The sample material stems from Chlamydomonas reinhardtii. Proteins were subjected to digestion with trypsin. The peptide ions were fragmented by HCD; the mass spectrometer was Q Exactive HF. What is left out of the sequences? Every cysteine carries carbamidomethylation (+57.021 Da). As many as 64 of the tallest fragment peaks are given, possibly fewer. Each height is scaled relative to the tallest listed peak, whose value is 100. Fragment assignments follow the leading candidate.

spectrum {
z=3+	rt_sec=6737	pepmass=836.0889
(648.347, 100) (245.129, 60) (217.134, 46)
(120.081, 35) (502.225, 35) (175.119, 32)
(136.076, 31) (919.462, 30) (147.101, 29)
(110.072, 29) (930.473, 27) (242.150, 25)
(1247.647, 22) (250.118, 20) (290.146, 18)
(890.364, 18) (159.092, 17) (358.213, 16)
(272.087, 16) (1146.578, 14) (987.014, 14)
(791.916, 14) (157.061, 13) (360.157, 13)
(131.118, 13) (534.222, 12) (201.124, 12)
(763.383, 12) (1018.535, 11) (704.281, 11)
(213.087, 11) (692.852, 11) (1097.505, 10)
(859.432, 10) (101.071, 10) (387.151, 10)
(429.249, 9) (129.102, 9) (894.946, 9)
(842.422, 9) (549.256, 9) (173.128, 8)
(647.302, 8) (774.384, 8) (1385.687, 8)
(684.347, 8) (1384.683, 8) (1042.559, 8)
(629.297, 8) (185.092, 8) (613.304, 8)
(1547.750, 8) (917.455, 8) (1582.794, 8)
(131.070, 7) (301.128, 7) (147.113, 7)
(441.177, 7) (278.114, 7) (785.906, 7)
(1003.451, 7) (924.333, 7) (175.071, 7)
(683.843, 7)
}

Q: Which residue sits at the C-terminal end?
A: It is arginine (R).

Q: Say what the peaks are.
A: imm(Q) 101.071; imm(H) 110.072; imm(F) 120.081; imm(Y) 136.076; b2-H2O 157.061; b2 175.071; y1 175.119; internal DP-CO 185.092; internal DP 213.087; internal PF-CO 217.134; internal AGI 242.150; internal PF 245.129; b3-H2O 272.087; internal YH 301.128; internal PFI 358.213; internal DPF 360.157; b4 387.151; internal PFIA 429.249; b5 534.222; b6-H2O 629.297; b6 647.302; y6 648.347; y13-H2O(2+) 683.843; y13-NH3(2+) 684.347; y13(2+) 692.852; y7 763.383; y14(2+) 774.384; y16(2+) 859.432; y17(2+) 894.946; y9 919.462; y18(2+) 930.473; y19(2+) 987.014; y10 1018.535; y11 1146.578; y12 1247.647; y13 1384.683; y13 isotope 1385.687; y14 1547.750

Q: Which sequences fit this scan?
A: SSDPFIAAGIYHTQVGVDPAYAAR - very high, 99%

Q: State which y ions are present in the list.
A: y1, y6, y7, y9, y10, y11, y12, y13, y14, y16, y17, y18 and y19.